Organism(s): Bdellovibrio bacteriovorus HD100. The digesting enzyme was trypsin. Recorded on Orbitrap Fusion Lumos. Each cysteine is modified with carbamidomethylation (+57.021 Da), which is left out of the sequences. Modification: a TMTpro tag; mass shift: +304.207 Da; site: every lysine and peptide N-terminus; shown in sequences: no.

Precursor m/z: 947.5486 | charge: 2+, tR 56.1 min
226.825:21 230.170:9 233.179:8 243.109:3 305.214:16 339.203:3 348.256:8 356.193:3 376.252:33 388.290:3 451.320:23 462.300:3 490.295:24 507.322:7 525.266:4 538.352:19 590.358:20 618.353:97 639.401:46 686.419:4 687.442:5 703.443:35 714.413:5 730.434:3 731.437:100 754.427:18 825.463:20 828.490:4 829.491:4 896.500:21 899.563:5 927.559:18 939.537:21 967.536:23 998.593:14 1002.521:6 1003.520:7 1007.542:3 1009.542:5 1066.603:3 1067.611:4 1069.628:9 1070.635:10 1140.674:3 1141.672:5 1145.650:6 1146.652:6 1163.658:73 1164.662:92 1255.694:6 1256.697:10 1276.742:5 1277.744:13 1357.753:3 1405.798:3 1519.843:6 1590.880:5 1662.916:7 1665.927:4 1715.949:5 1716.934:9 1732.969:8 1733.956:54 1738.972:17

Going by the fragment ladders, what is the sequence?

The 2+ precursor at m/z 947.5486 corresponds to a neutral mass of 1893.083 Da.

y series, read from the C-terminus, beginning at water plus a proton (19.018):
y1 451.320: +432.302 = K(+304.21)
y2 538.352: +87.032 = S
y3 639.401: +101.049 = T
y4 754.427: +115.026 = D
y5 825.463: +71.036 = A
y6 896.500: +71.037 = A
y7 967.536: +71.036 = A
y8 1066.603: +99.067 = V
y9 1163.658: +97.055 = P
y10 1276.742: +113.084 = L/I
From the final y ion to the full peptide (MH+): 617.35 = unidentified residues

b series from the N-terminal end, starting value H+ (1.007):
b1 376.252: +375.245 = A with the terminal +304.21
b2 490.295: +114.043 = N
b3 618.353: +128.058 = Q
b4 731.437: +113.084 = L/I
b5 828.490: +97.053 = P
b6 927.559: +99.069 = V
b7 998.593: +71.034 = A
b8 1069.628: +71.035 = A
b9 1140.674: +71.046 = A
b10 1255.694: +115.020 = D
Beyond the last b ion, up to the whole peptide (MH+, less water): 620.39 = unidentified residues

Calculated mass 1893.082 Da; matched peptide ANQLPVAAADTSK. These steps cannot tell L from I.

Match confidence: high
Peak assignments: 243.109 internal NQ; 305.214 tag ion; 339.203 internal QLP; 348.256 a1; 356.193 internal NQL; 376.252 b1; 451.320 y1; 462.300 a2; 490.295 b2; 525.266 internal PVAAAD; 538.352 y2; 590.358 a3; 618.353 b3; 639.401 y3; 703.443 a4; 714.413 b4-NH3; 731.437 b4; 754.427 y4; 825.463 y5; 828.490 b5; 829.491 b5 M+1; 896.500 y6; 899.563 a6; 927.559 b6; 967.536 y7; 998.593 b7; 1066.603 y8; 1069.628 b8; 1070.635 b8 M+1; 1140.674 b9; 1145.650 y9-H2O; 1146.652 y9-H2O M+1; 1163.658 y9; 1164.662 y9 M+1; 1255.694 b10; 1276.742 y10